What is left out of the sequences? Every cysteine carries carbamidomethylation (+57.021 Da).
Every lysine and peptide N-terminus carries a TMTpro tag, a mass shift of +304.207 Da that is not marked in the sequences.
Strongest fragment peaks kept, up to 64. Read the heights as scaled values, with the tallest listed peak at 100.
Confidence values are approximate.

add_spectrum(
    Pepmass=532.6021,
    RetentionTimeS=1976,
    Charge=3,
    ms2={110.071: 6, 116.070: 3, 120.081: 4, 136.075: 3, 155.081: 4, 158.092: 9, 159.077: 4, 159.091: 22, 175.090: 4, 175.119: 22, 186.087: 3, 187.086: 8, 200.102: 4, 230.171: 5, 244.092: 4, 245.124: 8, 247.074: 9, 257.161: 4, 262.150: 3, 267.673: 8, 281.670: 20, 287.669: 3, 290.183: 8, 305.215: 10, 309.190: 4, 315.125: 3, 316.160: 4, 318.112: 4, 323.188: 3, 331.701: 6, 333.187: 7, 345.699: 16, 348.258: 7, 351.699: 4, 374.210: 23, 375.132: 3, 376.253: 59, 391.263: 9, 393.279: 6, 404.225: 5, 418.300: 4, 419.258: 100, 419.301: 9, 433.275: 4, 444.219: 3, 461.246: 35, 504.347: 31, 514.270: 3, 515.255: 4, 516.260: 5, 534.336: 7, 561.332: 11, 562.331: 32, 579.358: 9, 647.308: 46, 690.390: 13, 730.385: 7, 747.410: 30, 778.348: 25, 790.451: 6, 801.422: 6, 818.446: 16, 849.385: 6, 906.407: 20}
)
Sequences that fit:
#1 AWQGAMDAGAASR: confident
Modified residues: only the fixed ones
Mass error: -0.1 ppm
Intensity explained: 58%
Backbone bonds with an ion: 11 of 12
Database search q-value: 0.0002
Precursor neutral mass: 1594.784 Da
Residues whose order the peaks leave open: D7-A8
Fragment annotation: 175.12: y1 | 262.15: y2 | 333.19: y3 | 404.23: y4 | 461.25: y5 | 647.31: y7 | 778.35: y8 | 849.39: y9 | 906.41: y10 | 376.25: b1 | 562.33: b2 | 690.39: b3 | 747.41: b4 | 818.45: b5 | 158.09: y1-17 | 245.12: y2-17 | 316.16: y3-17 | 444.22: y5-17 | 514.27: y6-18 | 515.26: y6-17 | 730.39: b4-17 | 801.42: b5-17 | 348.26: a1 | 534.34: a2 | 790.45: a5 | 159.08: int AS | 186.09: int QG | 200.10: int AGA | 244.09: int DAG | 247.07: int MD | 318.11: int AMD | 375.13: int GAMD | 159.09: imm W | 305.22: tag ion

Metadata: The material is from Homo sapiens. Recorded for this sample: material: cells. Cleaved with trypsin. Peptide fragmentation: HCD.